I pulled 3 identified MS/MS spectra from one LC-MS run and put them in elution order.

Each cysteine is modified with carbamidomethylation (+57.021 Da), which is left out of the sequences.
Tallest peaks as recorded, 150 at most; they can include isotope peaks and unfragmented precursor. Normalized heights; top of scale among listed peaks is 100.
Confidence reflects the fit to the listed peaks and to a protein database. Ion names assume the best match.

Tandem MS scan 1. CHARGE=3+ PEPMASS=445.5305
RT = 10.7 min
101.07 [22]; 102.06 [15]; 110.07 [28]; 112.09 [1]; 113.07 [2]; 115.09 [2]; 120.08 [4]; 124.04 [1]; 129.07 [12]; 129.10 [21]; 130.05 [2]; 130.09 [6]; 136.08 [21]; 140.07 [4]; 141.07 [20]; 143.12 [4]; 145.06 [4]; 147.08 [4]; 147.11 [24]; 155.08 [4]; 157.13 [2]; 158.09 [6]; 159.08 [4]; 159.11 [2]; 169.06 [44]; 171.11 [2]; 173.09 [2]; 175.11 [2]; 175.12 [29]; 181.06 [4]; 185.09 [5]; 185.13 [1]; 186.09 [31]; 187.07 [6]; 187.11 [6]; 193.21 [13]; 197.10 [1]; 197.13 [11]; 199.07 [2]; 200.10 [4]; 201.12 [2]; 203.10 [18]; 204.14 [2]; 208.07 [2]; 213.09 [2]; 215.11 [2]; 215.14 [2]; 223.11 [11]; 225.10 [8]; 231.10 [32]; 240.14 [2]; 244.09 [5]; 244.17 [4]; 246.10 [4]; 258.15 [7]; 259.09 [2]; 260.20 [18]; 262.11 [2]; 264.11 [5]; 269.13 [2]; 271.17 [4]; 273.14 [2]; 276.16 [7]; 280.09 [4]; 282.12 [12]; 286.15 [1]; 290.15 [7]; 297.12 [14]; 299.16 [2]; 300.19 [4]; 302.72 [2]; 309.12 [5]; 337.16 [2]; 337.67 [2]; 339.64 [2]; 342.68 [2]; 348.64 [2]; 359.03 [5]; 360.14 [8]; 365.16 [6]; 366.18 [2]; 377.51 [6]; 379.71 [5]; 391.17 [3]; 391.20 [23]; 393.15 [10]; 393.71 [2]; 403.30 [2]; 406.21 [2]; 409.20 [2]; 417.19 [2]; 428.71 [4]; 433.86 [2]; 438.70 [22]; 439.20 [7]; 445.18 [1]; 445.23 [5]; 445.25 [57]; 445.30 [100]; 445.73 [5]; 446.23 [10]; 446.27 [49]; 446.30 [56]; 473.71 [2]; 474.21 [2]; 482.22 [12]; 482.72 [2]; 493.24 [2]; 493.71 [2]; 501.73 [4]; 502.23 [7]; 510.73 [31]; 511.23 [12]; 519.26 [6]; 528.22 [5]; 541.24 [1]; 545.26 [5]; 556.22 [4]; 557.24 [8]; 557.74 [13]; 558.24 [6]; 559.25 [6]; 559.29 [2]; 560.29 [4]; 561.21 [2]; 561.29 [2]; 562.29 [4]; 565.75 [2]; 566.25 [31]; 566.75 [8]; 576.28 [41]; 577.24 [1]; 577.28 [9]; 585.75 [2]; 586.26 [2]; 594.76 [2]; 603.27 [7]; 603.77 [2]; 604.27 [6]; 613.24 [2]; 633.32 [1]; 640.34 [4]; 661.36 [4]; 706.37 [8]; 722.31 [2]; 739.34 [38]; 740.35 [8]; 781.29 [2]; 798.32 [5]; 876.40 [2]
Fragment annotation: y1+ (175.12), y2+ (290.15), y3+ (391.20), y4+ (519.26), y5+ (576.28), y6+ (739.34), y7+ (876.40), y7++ (438.70), y8++ (482.22), y9++ (510.73), y11++ (603.27), b2+ (187.07), y1-NH3+ (158.09), y4-NH3+ (502.23), y5-NH3+ (559.25), y6-NH3+ (722.31), y8-NH3++ (473.71), y9-H2O++ (501.73), y10-H2O++ (565.75), y10-NH3++ (566.25), y11-NH3++ (594.76), b2-H2O+ (169.06), b3-H2O+ (297.12), b8-H2O+ (798.32), a1+ (102.06), a2+ (159.08), int. GS (145.06), int. GQ (186.09), int. SH-CO (197.10), int. SH (225.10), int. GSH-H2O (264.11), int. GSH (282.12), imm(Q) (101.07), imm(H) (110.07), imm(R-NH3) (112.09), imm(Y) (136.08), y7++ M+1 (439.20), y8-NH3++ M+1 (474.21), y8++ M+1 (482.72), y9++ M+1 (511.23), y10-NH3++ M+1 (566.75), y5+ M+1 (577.28), y11++ M+1 (603.77), y6+ M+1 (740.35)
Match: Q(deam)GQGSHYGQTDR
Certainty: 95%
Molecular formula: C53H79N19O22
Precursor mass error: +3.7 ppm
Bond coverage: 11 of 11
Source protein: Repetin (RPTN, Q6XPR3)
Protein's organism: Homo sapiens

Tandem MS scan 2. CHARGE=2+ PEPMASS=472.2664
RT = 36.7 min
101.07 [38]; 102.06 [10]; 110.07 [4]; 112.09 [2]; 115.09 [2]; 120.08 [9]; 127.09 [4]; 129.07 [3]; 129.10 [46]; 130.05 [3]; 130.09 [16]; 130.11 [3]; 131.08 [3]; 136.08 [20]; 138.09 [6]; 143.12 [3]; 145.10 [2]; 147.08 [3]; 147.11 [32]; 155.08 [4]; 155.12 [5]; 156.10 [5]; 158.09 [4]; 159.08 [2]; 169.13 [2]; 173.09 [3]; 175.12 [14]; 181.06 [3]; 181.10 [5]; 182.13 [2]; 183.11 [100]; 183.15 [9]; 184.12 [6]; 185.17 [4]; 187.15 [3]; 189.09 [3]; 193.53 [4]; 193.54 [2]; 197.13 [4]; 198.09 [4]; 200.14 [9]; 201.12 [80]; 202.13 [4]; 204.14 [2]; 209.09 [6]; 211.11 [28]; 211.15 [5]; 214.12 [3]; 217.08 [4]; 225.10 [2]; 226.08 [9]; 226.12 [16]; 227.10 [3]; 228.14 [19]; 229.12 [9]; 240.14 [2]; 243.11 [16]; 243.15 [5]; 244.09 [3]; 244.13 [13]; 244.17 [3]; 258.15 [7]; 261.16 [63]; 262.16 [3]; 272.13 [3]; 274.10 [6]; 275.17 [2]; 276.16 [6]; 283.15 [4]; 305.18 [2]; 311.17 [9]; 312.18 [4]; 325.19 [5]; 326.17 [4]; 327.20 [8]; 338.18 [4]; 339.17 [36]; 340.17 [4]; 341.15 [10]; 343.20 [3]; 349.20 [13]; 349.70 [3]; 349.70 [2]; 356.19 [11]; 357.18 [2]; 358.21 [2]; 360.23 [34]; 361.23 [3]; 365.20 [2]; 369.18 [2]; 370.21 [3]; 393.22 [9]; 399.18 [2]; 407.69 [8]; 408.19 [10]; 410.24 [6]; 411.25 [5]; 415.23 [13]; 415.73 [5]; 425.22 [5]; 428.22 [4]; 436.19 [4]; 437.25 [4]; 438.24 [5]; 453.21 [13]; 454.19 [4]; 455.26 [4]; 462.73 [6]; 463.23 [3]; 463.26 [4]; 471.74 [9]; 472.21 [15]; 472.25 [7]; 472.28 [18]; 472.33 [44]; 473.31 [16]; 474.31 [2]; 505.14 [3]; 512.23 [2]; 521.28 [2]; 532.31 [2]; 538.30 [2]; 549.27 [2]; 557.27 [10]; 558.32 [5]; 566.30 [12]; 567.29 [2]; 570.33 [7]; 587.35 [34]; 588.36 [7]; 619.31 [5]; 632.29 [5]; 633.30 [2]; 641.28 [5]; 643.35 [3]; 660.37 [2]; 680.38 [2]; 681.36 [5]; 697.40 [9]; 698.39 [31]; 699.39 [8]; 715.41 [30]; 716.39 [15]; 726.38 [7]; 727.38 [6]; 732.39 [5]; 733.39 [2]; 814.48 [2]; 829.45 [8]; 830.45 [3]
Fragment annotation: y1+ (147.11), y2+ (261.16), y3+ (360.23), y5+ (587.35), y6+ (715.41), y6++ (358.21), y7+ (814.48), b2+ (229.12), b3+ (357.18), y1-H2O+ (129.10), y1-NH3+ (130.09), y2-H2O+ (243.15), y2-NH3+ (244.13), y3-NH3+ (343.20), y5-NH3+ (570.33), y6-NH3+ (698.39), y6-NH3++ (349.70), b2-H2O+ (211.11), b3-H2O+ (339.17), b4-H2O+ (453.21), b5-H2O+ (566.30), a1+ (102.06), a2+ (201.12), precursor-H2O++ (463.26), int. VQ-CO (200.14), int. VN (214.12), int. VQ (228.14), int. QN (243.11), int. NLV (327.20), int. QNL (356.19), int. VQNL (455.26), imm(Q) (101.07), y1-H2O+ M+1 (130.11), a2+ M+1 (202.13), y2+ M+1 (262.16), b3-H2O+ M+1 (340.17), y3+ M+1 (361.23), b5-H2O+ M+1 (567.29), y5+ M+1 (588.36), y6-NH3+ M+1 (699.39)
Match: Q(deam)VQNLVNK
Certainty: 99%
Molecular formula: C40H70N12O14
Precursor mass error: +5.1 ppm
Bond coverage: 6 of 7
Source protein: Desmoplakin (DSP, P15924)
Protein's organism: Homo sapiens

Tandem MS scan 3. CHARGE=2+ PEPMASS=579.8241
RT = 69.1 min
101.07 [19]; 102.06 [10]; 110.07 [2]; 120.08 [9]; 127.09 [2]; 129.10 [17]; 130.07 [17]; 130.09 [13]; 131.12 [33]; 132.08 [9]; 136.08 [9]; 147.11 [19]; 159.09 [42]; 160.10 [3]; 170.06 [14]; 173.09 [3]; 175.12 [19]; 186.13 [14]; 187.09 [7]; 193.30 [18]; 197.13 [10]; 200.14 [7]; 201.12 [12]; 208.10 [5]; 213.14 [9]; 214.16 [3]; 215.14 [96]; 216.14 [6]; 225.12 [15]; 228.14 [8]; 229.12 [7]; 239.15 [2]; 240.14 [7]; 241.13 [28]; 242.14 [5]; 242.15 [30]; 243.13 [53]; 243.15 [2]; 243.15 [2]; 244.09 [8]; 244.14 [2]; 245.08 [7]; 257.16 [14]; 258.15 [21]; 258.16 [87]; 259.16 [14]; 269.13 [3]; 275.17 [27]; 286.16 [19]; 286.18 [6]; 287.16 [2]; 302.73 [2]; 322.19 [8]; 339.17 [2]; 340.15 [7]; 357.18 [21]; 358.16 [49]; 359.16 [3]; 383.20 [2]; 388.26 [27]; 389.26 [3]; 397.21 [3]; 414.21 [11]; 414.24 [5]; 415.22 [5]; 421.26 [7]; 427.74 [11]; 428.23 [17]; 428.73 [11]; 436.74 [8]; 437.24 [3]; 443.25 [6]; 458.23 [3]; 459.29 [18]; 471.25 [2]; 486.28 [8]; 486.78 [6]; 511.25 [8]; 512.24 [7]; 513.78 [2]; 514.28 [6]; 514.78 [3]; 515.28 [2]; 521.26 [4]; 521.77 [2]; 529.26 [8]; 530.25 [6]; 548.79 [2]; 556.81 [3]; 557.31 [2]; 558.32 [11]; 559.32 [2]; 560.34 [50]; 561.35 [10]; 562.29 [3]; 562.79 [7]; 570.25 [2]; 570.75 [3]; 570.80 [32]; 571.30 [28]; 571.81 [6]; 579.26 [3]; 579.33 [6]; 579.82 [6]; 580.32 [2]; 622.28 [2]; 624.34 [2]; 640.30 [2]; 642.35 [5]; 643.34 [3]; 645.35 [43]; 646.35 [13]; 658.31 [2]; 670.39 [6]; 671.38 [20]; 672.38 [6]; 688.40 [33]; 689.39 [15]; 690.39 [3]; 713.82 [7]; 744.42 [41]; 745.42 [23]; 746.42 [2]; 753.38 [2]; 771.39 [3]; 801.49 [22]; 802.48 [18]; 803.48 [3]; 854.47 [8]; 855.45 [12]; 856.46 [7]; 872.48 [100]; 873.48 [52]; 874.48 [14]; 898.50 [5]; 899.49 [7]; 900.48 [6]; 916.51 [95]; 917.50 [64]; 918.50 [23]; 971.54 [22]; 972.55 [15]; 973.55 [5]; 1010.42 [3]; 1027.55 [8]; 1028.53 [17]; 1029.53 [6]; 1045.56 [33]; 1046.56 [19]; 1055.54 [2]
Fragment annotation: y1+ (147.11), y2+ (275.17), y3+ (388.26), y4+ (459.29), y5+ (560.34), y6+ (688.40), y7+ (801.49), y8+ (916.51), y9+ (1045.56), b2+ (243.13), b3+ (358.16), b4+ (471.25), b7+ (771.39), y1-H2O+ (129.10), y1-NH3+ (130.09), y2-H2O+ (257.16), y2-NH3+ (258.15), y6-H2O+ (670.39), y6-NH3+ (671.38), y8-H2O+ (898.50), y8-NH3+ (899.49), y9-H2O+ (1027.55), y9-NH3+ (1028.53), y9-H2O++ (514.28), b2-H2O+ (225.12), b3-H2O+ (340.15), b7-H2O+ (753.38), a2+ (215.14), a4+ (443.25), precursor++ (579.82), int. TAL (286.18), int. DLQ (357.18), int. DLQT (458.23), imm(Q) (101.07), a2+ M+1 (216.14), b3+ M+1 (359.16), y3+ M+1 (389.26), y9-H2O++ M+1 (514.78), y5+ M+1 (561.35), precursor++ M+1 (580.32), y6-NH3+ M+1 (672.38), y9-NH3+ M+1 (1029.53), y9+ M+1 (1046.56)
Match: LQ(deam)DLQTALQK
Certainty: 99%
Molecular formula: C50H87N13O18
Precursor mass error: +3.8 ppm
Bond coverage: 9 of 9
Source protein: Keratin, type II cytoskeletal 2 oral (KRT76, Q01546)
Protein's organism: Homo sapiens

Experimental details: Taxonomy: Homo sapiens. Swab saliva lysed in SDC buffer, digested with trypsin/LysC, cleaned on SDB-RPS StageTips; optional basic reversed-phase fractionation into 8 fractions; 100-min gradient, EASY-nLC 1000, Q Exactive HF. Experimental condition: material: saliva; clinical group: healthy. The digest was prepared with trypsin. Which fragmentation method? HCD.